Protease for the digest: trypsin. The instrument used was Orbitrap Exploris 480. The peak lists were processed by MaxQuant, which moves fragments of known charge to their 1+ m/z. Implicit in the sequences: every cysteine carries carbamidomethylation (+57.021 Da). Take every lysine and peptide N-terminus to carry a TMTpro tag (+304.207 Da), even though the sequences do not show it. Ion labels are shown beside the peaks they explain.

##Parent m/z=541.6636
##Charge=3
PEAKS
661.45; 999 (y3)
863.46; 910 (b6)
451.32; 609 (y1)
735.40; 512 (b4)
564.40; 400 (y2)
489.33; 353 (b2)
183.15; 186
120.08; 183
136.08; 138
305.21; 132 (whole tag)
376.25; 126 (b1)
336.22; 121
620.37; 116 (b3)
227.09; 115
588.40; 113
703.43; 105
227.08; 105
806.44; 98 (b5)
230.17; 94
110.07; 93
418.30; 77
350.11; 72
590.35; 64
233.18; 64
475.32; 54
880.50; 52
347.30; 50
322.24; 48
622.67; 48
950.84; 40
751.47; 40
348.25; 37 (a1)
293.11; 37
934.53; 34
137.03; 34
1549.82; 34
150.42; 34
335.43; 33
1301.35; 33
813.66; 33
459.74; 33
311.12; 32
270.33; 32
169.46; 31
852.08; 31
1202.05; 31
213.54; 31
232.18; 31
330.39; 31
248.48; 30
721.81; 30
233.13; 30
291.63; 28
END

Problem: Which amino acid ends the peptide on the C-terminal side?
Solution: Lysine [K].

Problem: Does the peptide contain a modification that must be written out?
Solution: Negative.

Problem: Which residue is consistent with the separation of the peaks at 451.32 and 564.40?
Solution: The gap equals 113.08 and corresponds to leucine or isoleucine (L/I), which has a residue mass of 113.08.

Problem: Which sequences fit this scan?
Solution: ALMDAGVPIK 99%

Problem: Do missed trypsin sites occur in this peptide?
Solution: None were missed.

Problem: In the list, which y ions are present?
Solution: y1, y2 and y3.